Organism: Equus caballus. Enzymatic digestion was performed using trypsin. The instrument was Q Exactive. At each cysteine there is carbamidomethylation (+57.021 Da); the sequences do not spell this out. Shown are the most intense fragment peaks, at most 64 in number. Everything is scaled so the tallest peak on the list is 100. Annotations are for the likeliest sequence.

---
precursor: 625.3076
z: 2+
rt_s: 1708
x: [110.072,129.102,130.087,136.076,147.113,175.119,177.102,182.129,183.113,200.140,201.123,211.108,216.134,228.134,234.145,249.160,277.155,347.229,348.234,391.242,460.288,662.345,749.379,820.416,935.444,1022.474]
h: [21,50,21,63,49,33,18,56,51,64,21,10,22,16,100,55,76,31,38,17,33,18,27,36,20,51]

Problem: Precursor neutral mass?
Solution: 1248.601 Da, obtained as 2 × (m/z − 1.00728).

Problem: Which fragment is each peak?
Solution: y1 at 175.119, a2 at 200.140, b2-NH3 at 211.108, b2 at 228.134, y4 at 460.288, y6 at 662.345, y7 at 749.379, y8 at 820.416, y9 at 935.444, y10 at 1022.474

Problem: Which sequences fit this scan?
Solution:
1) QVSDASSDLTAR	99%

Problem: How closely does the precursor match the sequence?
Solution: Expected m/z 625.3046; deviation +4.8 ppm.

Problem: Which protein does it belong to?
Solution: Pantetheinase (VNN1, F6Z129), residues 485 to 496.

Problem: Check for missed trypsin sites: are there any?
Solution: Missed cleavages: none.

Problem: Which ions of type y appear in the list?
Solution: y1, y4, y6, y7, y8, y9 and y10.